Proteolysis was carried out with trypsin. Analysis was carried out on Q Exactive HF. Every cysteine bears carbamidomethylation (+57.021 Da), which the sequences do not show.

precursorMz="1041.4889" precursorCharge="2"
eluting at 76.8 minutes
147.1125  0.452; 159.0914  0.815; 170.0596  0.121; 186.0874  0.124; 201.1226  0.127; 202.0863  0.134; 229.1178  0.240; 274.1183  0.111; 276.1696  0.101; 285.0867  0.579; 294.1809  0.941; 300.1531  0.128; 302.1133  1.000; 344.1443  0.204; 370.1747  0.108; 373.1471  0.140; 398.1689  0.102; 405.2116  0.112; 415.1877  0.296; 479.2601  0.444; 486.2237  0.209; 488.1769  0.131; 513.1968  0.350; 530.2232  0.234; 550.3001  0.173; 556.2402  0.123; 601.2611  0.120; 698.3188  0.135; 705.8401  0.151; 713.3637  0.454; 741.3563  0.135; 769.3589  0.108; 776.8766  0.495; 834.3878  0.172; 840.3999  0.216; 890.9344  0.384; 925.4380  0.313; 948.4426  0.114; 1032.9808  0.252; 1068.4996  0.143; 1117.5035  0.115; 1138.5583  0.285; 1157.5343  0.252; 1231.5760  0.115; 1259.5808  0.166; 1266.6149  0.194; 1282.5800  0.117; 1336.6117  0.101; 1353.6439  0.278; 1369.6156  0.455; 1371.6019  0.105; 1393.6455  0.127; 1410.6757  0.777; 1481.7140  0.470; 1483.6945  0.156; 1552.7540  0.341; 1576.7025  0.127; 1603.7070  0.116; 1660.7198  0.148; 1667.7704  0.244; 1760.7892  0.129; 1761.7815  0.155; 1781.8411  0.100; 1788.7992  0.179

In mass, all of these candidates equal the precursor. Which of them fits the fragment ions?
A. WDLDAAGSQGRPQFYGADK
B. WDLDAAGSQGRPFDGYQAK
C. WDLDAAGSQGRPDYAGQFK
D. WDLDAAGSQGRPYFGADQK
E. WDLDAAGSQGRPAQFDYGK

C, namely WDLDAAGSQGRPDYAGQFK. b and y ion matches: 19 for A, 19 for B, 27 for C, 19 for D and 19 for E.

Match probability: 0.99
Ions assigned: 147.11 is y1; 159.09 is imm(W); 186.09 is int(QG); 201.12 is int(DL-28); 229.12 is int(DL); 274.12 is a2; 276.17 is y2-18; 294.18 is y2; 300.15 is int(LDA); 302.11 is b2; 344.14 is int(DLD); 405.21 is y3-17; 479.26 is y4; 530.22 is b4; 550.30 is y5; 601.26 is b5; 705.84 is y13(2+); 713.36 is y6; 741.36 is y14(2+); 776.88 is y15(2+); 834.39 is y16(2+); 890.93 is y17(2+); 925.44 is y8; 948.44 is y18(2+); 1032.98 is parent-17(2+); 1138.56 is y10; 1157.53 is b11; 1266.61 is y11; 1336.61 is y12-17; 1353.64 is y12; 1369.62 is b13; 1393.65 is y13-17; 1410.68 is y13; 1481.71 is y14; 1552.75 is y15; 1603.71 is b15; 1660.72 is b16; 1667.77 is y16; 1760.79 is a17; 1761.78 is a17 13C; 1788.80 is b17